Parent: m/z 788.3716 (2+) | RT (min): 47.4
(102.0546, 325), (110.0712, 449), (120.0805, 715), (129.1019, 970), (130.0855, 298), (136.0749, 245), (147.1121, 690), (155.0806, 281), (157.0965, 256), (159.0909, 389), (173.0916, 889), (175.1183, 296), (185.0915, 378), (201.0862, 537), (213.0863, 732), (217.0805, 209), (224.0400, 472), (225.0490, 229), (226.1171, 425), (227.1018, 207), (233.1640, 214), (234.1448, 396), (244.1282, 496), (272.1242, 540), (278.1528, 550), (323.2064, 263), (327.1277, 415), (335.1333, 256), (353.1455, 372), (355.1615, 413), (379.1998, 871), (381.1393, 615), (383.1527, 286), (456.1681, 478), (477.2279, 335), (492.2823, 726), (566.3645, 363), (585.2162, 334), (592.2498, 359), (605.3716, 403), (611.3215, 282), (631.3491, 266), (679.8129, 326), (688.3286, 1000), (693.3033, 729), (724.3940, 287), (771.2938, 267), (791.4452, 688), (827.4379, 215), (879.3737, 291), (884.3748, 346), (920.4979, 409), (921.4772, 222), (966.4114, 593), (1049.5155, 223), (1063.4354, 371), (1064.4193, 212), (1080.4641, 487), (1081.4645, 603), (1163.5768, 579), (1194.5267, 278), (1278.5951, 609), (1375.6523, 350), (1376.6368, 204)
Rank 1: AEPDNEEWLLTMK
Probability: 99%
Formula: C69H106N16O24S | Theoretical neutral mass: 1574.7287 Da | Backbone bonds with an ion: 9 of 12 | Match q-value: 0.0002 | Order not shown by the fragments: A1-E2, N5-E7
Annotated peaks:
ion	m/z
y1	147.1121
y2	278.1528
y3	379.1998
y4	492.2823
y5	605.3716
y6	791.4452
y9	1163.5768
y10	1278.5951
y11	1375.6523
y11(2+)	688.3286
b2	201.0862
y1-H2O	129.1019
y1-NH3	130.0855
y11-NH3(2+)	679.8129
a2	173.0916
int PDN	327.1277
int EPDN	456.1681
int PDNEE	585.2162
int PDNEEW	771.2938
immonium E	102.0546
immonium W	159.0909

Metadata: Digestion was done with trypsin. Note that the instrument was Q Exactive HF.